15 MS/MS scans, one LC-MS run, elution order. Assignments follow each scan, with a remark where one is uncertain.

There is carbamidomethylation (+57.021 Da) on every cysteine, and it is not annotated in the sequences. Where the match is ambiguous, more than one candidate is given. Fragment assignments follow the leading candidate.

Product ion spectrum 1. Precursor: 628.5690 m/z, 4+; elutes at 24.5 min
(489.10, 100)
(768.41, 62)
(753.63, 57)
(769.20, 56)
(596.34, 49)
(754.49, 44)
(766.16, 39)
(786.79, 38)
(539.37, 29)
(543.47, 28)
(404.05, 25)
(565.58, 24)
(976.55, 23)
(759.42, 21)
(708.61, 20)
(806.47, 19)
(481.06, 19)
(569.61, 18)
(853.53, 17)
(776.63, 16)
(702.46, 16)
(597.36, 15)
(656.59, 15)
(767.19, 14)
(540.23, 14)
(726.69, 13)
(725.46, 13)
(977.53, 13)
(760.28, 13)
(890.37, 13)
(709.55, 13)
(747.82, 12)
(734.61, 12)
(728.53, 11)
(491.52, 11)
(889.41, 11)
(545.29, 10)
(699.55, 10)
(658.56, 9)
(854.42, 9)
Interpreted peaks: no ion series assigned
Top candidate: unidentified

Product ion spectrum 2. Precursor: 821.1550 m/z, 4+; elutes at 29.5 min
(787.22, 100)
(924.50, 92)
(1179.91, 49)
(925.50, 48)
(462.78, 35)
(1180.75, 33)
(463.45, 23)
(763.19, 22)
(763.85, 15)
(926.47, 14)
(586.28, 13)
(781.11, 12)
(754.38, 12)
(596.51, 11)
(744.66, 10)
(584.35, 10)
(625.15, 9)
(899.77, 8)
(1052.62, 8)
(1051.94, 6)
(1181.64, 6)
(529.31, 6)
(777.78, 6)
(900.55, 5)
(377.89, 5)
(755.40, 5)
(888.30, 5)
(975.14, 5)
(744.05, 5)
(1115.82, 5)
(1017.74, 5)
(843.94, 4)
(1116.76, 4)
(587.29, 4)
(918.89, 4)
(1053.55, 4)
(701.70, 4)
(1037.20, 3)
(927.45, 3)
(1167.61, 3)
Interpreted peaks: 462.78 -> y10²⁺, 529.31 -> y5, 584.35 -> b6, 586.28 -> y6, 587.29 -> y6 13C, 596.51 -> b13²⁺, 625.15 -> b14²⁺, 754.38 -> y8 or b8, 763.19 -> b26³⁺, 899.77 -> b31³⁺, 924.50 -> y10, 925.50 -> y10 13C, 1017.74 -> y23²⁺, 1052.62 -> y12, 1053.55 -> y12 13C, 1115.82 -> b25²⁺, 1179.91 -> b27²⁺
Top candidate: AGERGLP(ox)GPP(ox)GAVGPAGKDGEAGAQGAP(ox)GPAGPAGER - very low, 25%; alternatively other - medium, 75%

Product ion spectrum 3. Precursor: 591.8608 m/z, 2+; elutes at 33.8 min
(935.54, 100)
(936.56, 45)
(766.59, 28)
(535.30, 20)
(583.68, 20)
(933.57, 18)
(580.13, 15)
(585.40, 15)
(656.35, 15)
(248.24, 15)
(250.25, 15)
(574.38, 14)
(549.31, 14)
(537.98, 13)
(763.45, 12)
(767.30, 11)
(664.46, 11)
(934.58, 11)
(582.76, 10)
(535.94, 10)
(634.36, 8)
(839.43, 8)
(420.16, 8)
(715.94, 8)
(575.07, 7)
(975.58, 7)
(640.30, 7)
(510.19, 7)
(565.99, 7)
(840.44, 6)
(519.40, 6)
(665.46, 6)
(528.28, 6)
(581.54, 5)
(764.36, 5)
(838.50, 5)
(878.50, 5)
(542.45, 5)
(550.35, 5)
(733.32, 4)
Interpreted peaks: 248.24 -> b2, 250.25 -> y2, 420.16 -> b4, 519.40 -> b5, 535.30 -> y10²⁺, 549.31 -> y5, 550.35 -> y5 13C, 582.76 -> prec-H2O²⁺, 634.36 -> b6, 664.46 -> y6, 665.46 -> y6 13C, 733.32 -> b7, 763.45 -> y7, 764.36 -> y7 13C, 878.50 -> y8, 933.57 -> b9, 934.58 -> b9 13C, 935.54 -> y9, 936.56 -> y9 13C
Top candidate: LK(+6)GDVDVSLPK(+6) - high, 99%
Formula: C40[13C]12H91N13O17
Calculated monoisotopic mass: 1181.7058 Da
Precursor error: +1.0 ppm
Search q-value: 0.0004
Taxon: Mus musculus

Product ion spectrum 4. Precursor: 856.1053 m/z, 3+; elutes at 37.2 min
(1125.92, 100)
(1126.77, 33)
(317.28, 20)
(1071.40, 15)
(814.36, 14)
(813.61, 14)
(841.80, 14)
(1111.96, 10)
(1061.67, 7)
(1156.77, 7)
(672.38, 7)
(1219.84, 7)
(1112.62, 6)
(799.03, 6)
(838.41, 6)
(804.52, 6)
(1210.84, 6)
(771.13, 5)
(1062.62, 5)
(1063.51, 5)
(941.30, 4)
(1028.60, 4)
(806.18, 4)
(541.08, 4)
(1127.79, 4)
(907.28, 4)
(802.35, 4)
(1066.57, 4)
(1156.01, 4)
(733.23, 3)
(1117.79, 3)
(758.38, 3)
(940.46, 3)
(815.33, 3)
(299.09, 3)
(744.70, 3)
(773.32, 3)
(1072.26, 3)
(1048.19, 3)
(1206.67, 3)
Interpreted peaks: 317.28 -> y3, 799.03 -> b16²⁺, 940.46 -> b19²⁺, 1066.57 -> b11, 1071.40 -> y21²⁺, 1125.92 -> b23²⁺, 1156.01 -> y23²⁺, 1210.84 -> b25²⁺
Top candidate: GVVGLP(ox)GQRGERGFP(ox)GLP(ox)GPSGEP(ox)GK - very low, 30%; alternatively other - medium, 70%

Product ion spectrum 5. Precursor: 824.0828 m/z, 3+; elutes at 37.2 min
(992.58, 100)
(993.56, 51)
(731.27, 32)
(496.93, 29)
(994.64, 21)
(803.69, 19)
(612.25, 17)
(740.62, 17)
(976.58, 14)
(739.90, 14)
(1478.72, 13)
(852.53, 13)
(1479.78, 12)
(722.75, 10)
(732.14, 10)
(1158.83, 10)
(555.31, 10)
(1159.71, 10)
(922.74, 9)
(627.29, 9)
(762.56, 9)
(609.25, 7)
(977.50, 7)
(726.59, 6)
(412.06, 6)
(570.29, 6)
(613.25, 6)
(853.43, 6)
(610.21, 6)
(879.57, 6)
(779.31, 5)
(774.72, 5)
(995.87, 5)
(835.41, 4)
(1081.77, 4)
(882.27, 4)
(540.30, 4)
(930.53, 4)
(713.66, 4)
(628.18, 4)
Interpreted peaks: 496.93 -> y10²⁺, 540.30 -> b7, 555.31 -> y5, 609.25 -> b8-H2O, 612.25 -> y6, 613.25 -> y6 13C, 627.29 -> b8, 628.18 -> b8 13C, 731.27 -> b17-H2O²⁺ or b17-NH3²⁺, 739.90 -> b17²⁺, 879.57 -> y9, 922.74 -> y19²⁺, 992.58 -> y10, 993.56 -> y10 13C, 1158.83 -> y25²⁺, 1478.72 -> b17, 1479.78 -> b17 13C
Top candidate: GPP(ox)GSAGSPGKDGLNGLP(ox)GPIGP(ox)P(ox)GPR - very low, 20%; alternatively GPP(ox)GSAGSPGKDGLNGLP(ox)GPIGPP(ox)GP(ox)R - very low, 20%; alternatively other - low, 60%
These differ only in where the modification sits.

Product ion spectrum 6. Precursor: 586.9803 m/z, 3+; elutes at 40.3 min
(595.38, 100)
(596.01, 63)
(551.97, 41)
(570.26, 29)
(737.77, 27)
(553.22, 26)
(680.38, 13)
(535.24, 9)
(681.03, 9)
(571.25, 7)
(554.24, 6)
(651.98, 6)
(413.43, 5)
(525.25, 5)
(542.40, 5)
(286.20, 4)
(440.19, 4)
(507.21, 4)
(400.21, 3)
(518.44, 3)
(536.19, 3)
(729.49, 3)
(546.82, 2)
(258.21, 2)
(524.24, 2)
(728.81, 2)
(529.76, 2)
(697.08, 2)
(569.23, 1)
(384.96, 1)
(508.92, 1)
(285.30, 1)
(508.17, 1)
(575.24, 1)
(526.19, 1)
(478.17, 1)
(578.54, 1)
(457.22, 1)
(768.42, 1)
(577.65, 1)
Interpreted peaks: 258.21 -> a3, 286.20 -> b3, 400.21 -> b4, 413.43 -> y8²⁺, 440.19 -> b5-NH3, 518.44 -> y10²⁺, 546.82 -> y11²⁺, 570.26 -> b6, 571.25 -> b6 13C, 595.38 -> y12²⁺, 651.98 -> y13²⁺, 680.38 -> y14²⁺, 737.77 -> y15²⁺
Top candidate: DGLNGLPGPIGPP(ox)GP(ox)RGR - very low, 35%; alternatively DGLNGLPGPIGP(ox)P(ox)GPRGR - very low, 30%; alternatively other - very low, 35%
These differ only in where the modification sits.

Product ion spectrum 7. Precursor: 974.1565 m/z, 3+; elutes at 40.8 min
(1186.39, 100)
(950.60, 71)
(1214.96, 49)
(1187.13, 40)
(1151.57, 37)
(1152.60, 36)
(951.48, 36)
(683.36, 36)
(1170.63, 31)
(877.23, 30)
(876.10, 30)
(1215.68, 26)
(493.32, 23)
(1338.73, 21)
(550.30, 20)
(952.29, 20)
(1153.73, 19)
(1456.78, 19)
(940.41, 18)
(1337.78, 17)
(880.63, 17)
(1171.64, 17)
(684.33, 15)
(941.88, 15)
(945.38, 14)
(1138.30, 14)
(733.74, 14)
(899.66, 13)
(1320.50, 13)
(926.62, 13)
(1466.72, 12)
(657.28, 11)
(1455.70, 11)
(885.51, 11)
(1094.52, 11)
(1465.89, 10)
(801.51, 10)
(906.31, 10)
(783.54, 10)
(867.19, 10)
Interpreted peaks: 493.32 -> b6, 550.30 -> b7, 683.36 -> y7, 684.33 -> y7 13C, 733.74 -> y16²⁺, 783.54 -> b18-H2O²⁺, 867.19 -> y19-H2O²⁺, 876.10 -> y19²⁺, 885.51 -> b20²⁺, 940.41 -> y20²⁺, 950.60 -> y10, 951.48 -> y10 13C, 1094.52 -> y12, 1151.57 -> y13, 1170.63 -> b14, 1171.64 -> b14 13C, 1186.39 -> y26²⁺, 1214.96 -> y27²⁺, 1337.78 -> y15, 1455.70 -> b17, 1465.89 -> y16
Top candidate: GPAGPIGPP(ox)GPAGQP(ox)GDKGEGGSPGLP(ox)GIAGPR - very low, 25%; alternatively GPAGPIGPPGP(ox)AGQP(ox)GDKGEGGSPGLP(ox)GIAGPR - very low, 5%; alternatively other - medium, 70%
These differ only in where the modification sits.

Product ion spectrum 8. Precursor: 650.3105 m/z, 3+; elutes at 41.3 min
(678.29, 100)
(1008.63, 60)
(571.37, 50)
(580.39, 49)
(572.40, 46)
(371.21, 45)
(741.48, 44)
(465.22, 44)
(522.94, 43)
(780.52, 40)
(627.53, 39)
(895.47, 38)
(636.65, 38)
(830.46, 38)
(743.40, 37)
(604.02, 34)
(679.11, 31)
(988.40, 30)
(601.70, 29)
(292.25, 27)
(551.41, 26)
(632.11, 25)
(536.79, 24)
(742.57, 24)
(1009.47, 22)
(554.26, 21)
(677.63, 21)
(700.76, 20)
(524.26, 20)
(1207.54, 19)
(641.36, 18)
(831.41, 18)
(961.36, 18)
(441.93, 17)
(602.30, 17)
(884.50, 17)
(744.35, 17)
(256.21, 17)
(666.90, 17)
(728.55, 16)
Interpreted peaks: 465.22 -> y5, 551.41 -> b10-H2O²⁺, 580.39 -> y6, 604.02 -> b11²⁺, 636.65 -> y12²⁺, 678.29 -> b6, 679.11 -> b6 13C, 700.76 -> y13²⁺, 743.40 -> y7, 744.35 -> y7 13C, 830.46 -> y8, 831.41 -> y8 13C, 884.50 -> y9-NH3, 961.36 -> b8, 988.40 -> y10
Top candidate: HDPSLQPWSASYDPGSAK(+6) - fairly high, 90%
Formula: C80[13C]6H123N23O29
Calculated monoisotopic mass: 1947.9058 Da
Precursor error: +2.0 ppm
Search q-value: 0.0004
Taxon: Mus musculus

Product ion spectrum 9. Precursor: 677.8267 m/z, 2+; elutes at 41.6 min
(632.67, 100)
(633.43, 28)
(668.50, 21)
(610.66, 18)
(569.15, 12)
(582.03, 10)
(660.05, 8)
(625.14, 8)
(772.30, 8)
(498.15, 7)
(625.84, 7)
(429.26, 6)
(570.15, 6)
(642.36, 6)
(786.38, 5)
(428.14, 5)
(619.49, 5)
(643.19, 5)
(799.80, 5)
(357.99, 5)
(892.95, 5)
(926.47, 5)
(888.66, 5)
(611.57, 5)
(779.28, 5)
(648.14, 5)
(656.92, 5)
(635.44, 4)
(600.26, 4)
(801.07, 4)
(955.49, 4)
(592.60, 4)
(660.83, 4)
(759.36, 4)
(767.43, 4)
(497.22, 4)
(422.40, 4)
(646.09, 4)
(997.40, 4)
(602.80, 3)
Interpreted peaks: 357.99 -> b3, 429.26 -> b4, 498.15 -> y5, 569.15 -> y6, 570.15 -> y6 13C, 668.50 -> prec-H2O²⁺, 786.38 -> b7, 926.47 -> y9, 997.40 -> y10
Top candidate: DELADEIANSSGK(+6) - low, 40%; alternatively other - low, 60%

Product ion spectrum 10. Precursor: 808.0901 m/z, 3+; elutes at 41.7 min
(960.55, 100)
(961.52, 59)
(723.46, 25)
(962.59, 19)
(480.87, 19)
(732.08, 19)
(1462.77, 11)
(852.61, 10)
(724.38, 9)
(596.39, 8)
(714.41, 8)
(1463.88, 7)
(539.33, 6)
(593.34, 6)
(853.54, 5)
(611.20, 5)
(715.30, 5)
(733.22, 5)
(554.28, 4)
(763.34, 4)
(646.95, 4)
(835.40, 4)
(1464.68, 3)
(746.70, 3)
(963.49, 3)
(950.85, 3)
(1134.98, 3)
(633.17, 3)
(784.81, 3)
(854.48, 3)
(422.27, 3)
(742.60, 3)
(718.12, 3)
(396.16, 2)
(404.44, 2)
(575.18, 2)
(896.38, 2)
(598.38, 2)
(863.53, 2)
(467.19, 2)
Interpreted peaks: 396.16 -> b5, 467.19 -> b6, 480.87 -> y10²⁺, 539.33 -> y5, 593.34 -> b8-H2O, 596.39 -> y6, 611.20 -> b8, 732.08 -> b17²⁺, 863.53 -> y9, 960.55 -> y10, 961.52 -> y10 13C, 1462.77 -> b17, 1463.88 -> b17 13C
Top candidate: GPPGSAGSPGKDGLNGLPGPIGPP(ox)GPR - very low, 35%; alternatively other - medium, 65%

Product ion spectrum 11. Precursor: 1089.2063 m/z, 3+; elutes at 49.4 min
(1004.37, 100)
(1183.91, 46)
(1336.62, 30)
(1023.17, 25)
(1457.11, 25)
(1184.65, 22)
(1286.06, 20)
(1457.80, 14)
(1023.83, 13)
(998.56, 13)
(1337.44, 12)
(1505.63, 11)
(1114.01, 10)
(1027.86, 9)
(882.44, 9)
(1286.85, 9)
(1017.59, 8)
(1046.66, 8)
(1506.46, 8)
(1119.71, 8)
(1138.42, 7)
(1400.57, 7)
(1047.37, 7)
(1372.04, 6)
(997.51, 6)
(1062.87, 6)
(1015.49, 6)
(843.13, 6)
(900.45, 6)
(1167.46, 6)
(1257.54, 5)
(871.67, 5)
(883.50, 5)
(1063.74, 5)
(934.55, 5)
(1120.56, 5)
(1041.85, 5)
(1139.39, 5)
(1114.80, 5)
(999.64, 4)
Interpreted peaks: 843.13 -> y19²⁺, 871.67 -> y20²⁺, 882.44 -> b11-H2O, 883.50 -> b11-H2O 13C, 900.45 -> b11, 934.55 -> y10, 1023.17 -> y35³⁺, 1027.86 -> y23²⁺, 1183.91 -> y27²⁺, 1184.65 -> a15, 1286.06 -> y29²⁺, 1336.62 -> y30²⁺, 1457.11 -> y33²⁺, 1457.80 -> y17-NH3, 1505.63 -> y34²⁺
Top candidate: GAAGPP(ox)GATGFP(ox)GAAGRVGPP(ox)GPSGNAGPP(ox)GPP(ox)GPVGK - very low, 30%; alternatively other - medium, 70%

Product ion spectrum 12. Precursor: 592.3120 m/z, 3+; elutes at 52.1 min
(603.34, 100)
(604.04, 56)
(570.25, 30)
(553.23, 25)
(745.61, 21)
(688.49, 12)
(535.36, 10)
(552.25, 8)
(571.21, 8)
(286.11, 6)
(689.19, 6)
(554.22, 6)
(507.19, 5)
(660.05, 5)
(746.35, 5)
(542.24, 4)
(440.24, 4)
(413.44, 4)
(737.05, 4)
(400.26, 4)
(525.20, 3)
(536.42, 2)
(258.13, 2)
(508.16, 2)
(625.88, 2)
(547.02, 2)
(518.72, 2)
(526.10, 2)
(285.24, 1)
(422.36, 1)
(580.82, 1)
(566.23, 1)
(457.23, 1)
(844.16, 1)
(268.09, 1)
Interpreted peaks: 258.13 -> a3, 286.11 -> b3, 400.26 -> b4, 413.44 -> y8²⁺, 525.20 -> y5-NH3, 535.36 -> y16³⁺, 553.23 -> b6-NH3, 554.22 -> b6-NH3 13C, 570.25 -> b6, 571.21 -> b6 13C, 603.34 -> y12²⁺, 660.05 -> y13²⁺, 688.49 -> y14²⁺, 745.61 -> y15²⁺
Top candidate: DGLNGLP(ox)GPIGP(ox)P(ox)GPRGR - very low, 25%; alternatively DGLNGLP(ox)GP(ox)IGPP(ox)GPRGR - very low, 5%; alternatively other - medium, 70%
These differ only in where the modification sits.

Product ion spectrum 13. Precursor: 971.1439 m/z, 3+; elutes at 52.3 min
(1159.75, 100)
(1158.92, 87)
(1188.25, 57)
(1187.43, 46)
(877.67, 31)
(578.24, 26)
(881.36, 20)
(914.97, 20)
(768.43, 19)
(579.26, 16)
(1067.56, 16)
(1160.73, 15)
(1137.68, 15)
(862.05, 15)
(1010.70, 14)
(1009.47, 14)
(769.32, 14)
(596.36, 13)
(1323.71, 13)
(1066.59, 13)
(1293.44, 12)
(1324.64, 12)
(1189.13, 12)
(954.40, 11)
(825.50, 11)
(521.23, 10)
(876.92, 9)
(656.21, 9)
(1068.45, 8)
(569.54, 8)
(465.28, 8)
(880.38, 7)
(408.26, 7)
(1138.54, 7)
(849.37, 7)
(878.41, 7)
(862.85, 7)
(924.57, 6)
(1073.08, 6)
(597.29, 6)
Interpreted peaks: no ion series assigned
Top candidate: not identified

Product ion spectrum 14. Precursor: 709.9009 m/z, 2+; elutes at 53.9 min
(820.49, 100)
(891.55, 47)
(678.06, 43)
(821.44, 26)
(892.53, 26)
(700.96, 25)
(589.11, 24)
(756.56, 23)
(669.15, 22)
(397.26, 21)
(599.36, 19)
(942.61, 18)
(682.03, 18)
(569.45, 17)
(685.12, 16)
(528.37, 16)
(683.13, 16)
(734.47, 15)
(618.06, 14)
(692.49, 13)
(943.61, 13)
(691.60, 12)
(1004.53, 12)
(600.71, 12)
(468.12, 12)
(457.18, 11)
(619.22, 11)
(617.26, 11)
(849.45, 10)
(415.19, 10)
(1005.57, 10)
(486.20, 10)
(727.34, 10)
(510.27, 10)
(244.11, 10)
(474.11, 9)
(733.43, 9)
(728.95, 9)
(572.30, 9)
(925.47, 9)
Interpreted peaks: 397.26 -> b4-H2O, 415.19 -> b4, 510.27 -> b5-H2O, 528.37 -> b5, 589.11 -> y11²⁺, 599.36 -> b6, 700.96 -> prec-H2O²⁺, 820.49 -> y7, 821.44 -> y7 13C, 891.55 -> y8, 892.53 -> y8 13C, 1004.53 -> y9
Top candidate: EITALAPSTM(ox)KIK - very low, 30%; alternatively EITALAP(ox)STMKIK - very low, 5%; alternatively other - medium, 65%
These differ only in where the modification sits.

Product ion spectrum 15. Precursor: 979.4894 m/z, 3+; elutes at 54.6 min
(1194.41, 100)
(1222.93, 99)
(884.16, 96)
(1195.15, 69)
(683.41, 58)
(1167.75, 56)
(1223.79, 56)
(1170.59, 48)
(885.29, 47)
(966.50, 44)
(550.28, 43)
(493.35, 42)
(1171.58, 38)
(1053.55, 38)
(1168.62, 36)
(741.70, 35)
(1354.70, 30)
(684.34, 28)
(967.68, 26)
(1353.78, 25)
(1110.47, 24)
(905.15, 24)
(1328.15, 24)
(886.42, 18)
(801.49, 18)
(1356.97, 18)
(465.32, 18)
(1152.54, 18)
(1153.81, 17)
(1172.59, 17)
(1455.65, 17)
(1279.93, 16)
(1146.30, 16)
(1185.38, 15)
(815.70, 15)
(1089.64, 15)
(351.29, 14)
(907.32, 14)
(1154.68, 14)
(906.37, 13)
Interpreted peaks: 465.32 -> a6, 493.35 -> b6, 550.28 -> b7, 683.41 -> y7, 684.34 -> y7 13C, 741.70 -> y16²⁺, 815.70 -> y27³⁺, 884.16 -> y19²⁺, 905.15 -> b21-H2O²⁺, 966.50 -> y10, 967.68 -> y10 13C, 1053.55 -> y11, 1110.47 -> y12, 1152.54 -> b14-H2O, 1167.75 -> y13, 1168.62 -> y13 13C, 1170.59 -> b14, 1171.58 -> b14 13C, 1194.41 -> y26²⁺, 1222.93 -> y27²⁺, 1328.15 -> y29²⁺, 1353.78 -> y15, 1455.65 -> b17
Top candidate: GPAGPIGPP(ox)GPAGQP(ox)GDKGEGGSP(ox)GLP(ox)GIAGPR - very low, 30%; alternatively GPAGPIGPPGP(ox)AGQP(ox)GDKGEGGSP(ox)GLP(ox)GIAGPR - very low, 5%; alternatively other - medium, 65%
These differ only in where the modification sits.

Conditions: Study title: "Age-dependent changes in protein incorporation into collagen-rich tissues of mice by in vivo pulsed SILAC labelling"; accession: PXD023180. The origin of the sample is Mus musculus. Experimental condition: treatment: pulsed SILAC heavy lysine diet. Enzyme: trypsin. Fragmentation used: CID. Low-resolution MS/MS; allow 0.5 m/z on fragment masses.